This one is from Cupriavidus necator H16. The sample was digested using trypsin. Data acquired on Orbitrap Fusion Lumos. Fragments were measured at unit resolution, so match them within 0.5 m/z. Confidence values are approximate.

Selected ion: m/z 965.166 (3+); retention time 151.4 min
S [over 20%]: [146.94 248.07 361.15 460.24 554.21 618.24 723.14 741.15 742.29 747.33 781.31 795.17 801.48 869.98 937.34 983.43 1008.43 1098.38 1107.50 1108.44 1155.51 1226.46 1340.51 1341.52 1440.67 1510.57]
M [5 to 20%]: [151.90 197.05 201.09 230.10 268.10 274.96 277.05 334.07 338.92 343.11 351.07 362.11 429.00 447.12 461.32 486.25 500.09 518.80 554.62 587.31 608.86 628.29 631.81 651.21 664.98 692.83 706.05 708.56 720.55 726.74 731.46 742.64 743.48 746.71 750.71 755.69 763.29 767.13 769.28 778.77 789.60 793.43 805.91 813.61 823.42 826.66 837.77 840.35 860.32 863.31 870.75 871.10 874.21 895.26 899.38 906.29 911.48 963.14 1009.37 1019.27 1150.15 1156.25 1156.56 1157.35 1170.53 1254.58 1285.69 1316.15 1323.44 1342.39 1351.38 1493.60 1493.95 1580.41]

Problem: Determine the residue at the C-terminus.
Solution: Lysine, symbol K.

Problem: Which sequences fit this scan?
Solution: DLEAAKIPVAVFEGINAGDSDYSAVITK, probability 0.99

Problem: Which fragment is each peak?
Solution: 146.94 is y1, 248.07 is y2, 361.15 is y3, 460.24 is y4, 618.24 is y6, 781.31 is y7, 983.43 is y9, 1098.38 is y10, 1155.51 is y11, 1226.46 is y12, 1340.51 is y13, 1510.57 is y15, 755.69 is y15^2, 429.00 is b4, 500.09 is b5, 628.29 is b6, 741.15 is b7, 937.34 is b9, 1008.43 is b10, 1107.50 is b11, 554.21 is b11^2, 1254.58 is b12, 1440.67 is b14, 869.98 is b17^2, 343.11 is y3-18, 763.29 is y7-18, 1493.60 is y15-17, 1323.44 is y13-17 or b26^2, 362.11 is y3+i, 461.32 is y4+i, 1009.37 is b10+i, 1108.44 is b11+i, 1341.52 is y13+i

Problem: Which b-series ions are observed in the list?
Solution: b4, b5, b6, b7, b9, b10, b11, b12, b14 and b17.

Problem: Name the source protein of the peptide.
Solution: ABC-type transporter, periplasmic component: HAAT family (livK1, Q0K8G3), residues 186 to 213.